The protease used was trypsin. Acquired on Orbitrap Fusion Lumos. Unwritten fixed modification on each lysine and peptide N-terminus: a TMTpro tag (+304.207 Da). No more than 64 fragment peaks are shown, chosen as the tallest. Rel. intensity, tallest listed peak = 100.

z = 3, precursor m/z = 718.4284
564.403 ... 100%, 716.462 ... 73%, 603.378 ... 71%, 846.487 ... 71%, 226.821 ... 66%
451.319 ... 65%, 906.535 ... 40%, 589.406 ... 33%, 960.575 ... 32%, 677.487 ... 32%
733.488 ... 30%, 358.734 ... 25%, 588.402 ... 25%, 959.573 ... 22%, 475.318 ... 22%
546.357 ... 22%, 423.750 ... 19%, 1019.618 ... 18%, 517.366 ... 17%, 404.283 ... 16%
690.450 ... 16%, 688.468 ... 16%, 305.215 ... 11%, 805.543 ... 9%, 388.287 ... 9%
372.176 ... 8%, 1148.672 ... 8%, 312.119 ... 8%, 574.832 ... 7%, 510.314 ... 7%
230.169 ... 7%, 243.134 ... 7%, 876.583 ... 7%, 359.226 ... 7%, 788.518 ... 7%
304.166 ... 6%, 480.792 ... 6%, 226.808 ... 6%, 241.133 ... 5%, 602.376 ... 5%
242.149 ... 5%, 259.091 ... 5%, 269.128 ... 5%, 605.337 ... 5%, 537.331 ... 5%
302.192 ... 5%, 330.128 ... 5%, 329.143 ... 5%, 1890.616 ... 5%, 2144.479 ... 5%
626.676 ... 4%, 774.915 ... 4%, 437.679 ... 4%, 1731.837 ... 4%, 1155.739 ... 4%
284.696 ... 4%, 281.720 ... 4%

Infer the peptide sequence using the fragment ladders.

Precursor (3+) at m/z 718.4284: neutral mass 2152.263 Da.

We read the y series from the C-terminus, starting from water plus a proton (19.018):
y1 451.319: +432.301 = K(+304.21)
y2 564.403: +113.084 = L/I
y3 677.487: +113.084 = L/I
y4 805.543: +128.056 = Q
y5 876.583: +71.040 = A
From the final y ion to the full peptide (MH+): 1276.69 = a gap of unknown composition

b series from the N-terminal end, starting value H+ (1.007):
b2 475.318: +474.311 = a gap consistent with A + V, or G + L/I, after taking off the terminal +304.21
b3 546.357: +71.039 = A
b4 603.378: +57.021 = G
b5 716.462: +113.084 = L/I
b6 906.535: +190.073 = W(+3.99)
b7 1019.618: +113.083 = L/I
b8 1148.672: +129.054 = E

From b 1148.672, y 876.583 and the neutral mass: 129.02 = E

What the steps support is [474.311 Da]AGLW[Trp->Kynurenin]LEEAQLLK; they leave the rest open. Any L could be I.

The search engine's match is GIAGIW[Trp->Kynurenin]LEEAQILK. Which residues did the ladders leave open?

474.311: [TMTpro]-GI, 474.313 by calculation
Calculated mass 2152.275 Da; observed 2152.263 Da.

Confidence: very likely
Fragment matches:
- QI internal, 242.149
- LE internal, 243.134
- EE internal, 259.091
- IW[Trp->Kynurenin] internal, 304.166
- whole tag, 305.215
- EEA-H2O internal, 312.119
- EAQ internal, 329.143
- EEA internal, 330.128
- LEE internal, 372.176
- y1, 451.319
- b2, 475.318
- b3, 546.357
- y2, 564.403
- b4, 603.378
- y3, 677.487
- a5, 688.468
- b5, 716.462
- y4-NH3, 788.518
- y4, 805.543
- y5, 876.583
- b6, 906.535
- b7, 1019.618
- b8, 1148.672